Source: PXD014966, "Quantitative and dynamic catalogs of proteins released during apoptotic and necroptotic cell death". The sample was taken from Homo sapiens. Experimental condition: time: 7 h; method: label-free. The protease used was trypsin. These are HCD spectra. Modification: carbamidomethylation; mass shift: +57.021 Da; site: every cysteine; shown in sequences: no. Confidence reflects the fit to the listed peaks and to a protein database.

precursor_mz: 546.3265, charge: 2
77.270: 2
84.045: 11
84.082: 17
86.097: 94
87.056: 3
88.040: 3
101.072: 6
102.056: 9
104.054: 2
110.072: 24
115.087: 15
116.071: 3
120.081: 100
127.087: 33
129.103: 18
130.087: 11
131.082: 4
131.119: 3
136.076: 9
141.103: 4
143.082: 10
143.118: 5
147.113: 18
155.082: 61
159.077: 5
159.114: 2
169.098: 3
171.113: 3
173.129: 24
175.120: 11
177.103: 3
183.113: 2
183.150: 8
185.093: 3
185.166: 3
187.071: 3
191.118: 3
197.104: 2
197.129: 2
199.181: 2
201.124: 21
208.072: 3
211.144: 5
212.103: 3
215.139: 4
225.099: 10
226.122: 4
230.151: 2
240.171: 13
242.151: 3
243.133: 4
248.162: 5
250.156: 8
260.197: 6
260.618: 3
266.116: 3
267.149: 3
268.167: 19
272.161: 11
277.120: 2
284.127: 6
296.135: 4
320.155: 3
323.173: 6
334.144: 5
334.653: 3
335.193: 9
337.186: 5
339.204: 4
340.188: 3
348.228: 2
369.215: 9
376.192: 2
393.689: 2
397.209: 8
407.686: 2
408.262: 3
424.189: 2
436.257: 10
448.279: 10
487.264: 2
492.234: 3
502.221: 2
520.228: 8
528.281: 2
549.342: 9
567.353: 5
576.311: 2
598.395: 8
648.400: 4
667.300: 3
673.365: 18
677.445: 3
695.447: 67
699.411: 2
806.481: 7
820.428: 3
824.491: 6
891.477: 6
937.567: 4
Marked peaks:
m/z 147.113: y(1)
m/z 260.197: y(2)
m/z 598.395: y(5)
m/z 695.447: y(6)
m/z 348.228: y(6)^2+
m/z 824.491: y(7)
m/z 937.567: y(8)
m/z 155.082: b(2)
m/z 268.167: b(3)
m/z 397.209: b(4)
m/z 129.103: y(1)-18
m/z 130.087: y(1)-17
m/z 806.481: y(7)-18
m/z 250.156: b(3)-18
m/z 127.087: a(2)
m/z 240.171: a(3)
m/z 369.215: a(4)
m/z 323.173: int PPQ
m/z 339.204: int PQI
m/z 340.188: int PLE
m/z 436.257: int PPQI
m/z 549.342: int PPQII
m/z 84.045: imm(E-18)
m/z 84.082: imm(K-17)
m/z 86.097: imm(L/I)
m/z 101.072: imm(Q)
m/z 102.056: imm(E)
Match: GPLEPPQIIK
Conf.: firm
PTMs: none
Molecular formula: C51H86N12O14
Calculated monoisotopic mass: 1090.6386 Da
Precursor error: -0.2 ppm
Species: Homo sapiens
Order not fixed by the main ion series: G1-P2, P6-I8